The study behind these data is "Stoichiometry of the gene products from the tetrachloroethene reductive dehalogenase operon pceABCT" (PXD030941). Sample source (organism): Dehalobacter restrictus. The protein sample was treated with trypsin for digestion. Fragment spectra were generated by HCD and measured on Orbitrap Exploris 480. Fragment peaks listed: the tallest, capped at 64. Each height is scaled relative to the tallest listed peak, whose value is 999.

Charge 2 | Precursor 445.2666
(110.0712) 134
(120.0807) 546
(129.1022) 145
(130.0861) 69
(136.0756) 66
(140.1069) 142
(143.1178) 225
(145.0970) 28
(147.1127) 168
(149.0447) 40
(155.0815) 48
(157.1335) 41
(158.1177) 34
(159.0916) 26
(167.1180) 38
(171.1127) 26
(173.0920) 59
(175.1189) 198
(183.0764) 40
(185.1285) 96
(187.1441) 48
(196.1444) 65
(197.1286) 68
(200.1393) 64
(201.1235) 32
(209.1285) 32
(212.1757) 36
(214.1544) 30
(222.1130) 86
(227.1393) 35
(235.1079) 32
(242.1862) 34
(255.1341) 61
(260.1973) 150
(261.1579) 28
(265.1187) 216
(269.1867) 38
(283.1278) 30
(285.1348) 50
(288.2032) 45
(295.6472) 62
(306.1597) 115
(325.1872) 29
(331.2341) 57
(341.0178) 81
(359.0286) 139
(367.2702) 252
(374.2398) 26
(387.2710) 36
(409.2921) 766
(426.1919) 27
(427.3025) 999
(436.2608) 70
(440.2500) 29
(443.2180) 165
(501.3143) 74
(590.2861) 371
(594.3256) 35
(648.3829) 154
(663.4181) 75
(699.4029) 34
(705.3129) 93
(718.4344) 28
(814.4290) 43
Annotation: 175.12: y1 +R | 288.20: y2 +L | 387.27: y3 +V | 501.31: y4 +N | 648.38: y5 +F | 214.15: a2 | 436.26: parent-H2O++ | 120.08: Imm-F
Peptide call: QLFNVLR
Confidence in the match: 0.75